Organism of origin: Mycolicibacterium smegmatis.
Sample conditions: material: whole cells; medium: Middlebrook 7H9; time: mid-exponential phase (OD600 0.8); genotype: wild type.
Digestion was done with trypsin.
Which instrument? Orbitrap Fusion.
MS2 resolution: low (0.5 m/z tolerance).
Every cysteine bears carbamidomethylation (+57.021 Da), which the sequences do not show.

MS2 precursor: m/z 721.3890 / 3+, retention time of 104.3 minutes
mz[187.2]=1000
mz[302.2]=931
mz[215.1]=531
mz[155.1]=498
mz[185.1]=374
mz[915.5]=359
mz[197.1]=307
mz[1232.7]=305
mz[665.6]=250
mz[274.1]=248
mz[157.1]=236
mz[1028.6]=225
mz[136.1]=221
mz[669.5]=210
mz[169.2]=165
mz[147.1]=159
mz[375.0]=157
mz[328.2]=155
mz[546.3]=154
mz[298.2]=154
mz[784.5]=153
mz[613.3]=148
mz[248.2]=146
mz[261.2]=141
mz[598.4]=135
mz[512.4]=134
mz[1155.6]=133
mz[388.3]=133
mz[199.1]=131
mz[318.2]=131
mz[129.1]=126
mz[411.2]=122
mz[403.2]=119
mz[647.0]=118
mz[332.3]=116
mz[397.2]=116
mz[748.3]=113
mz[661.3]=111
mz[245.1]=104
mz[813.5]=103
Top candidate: TLIALVMQHLDNSITTYTK, probability 99%
Formula: C96H160N24O30S; Monoisotopic mass: 2161.1453 Da; Share of listed intensity explained: 37%; Cleavages seen: 10 of 18; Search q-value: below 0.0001; Organism: Mycolicibacterium smegmatis; Order not shown by the fragments: T1-L2, A4-L5, V6-Q8, L10-N12, S13-I14
Peak identities: 129.1 [y1-H2O], 136.1 [imm. Y], 147.1 [y1], 187.2 [a2], 197.1 [b2-H2O], 215.1 [b2], 248.2 [y2], 328.2 [b3], 411.2 [y3], 512.4 [b5], 613.3 [y5], 647.0 [y11²⁺], 813.5 [y7], 1155.6 [y10]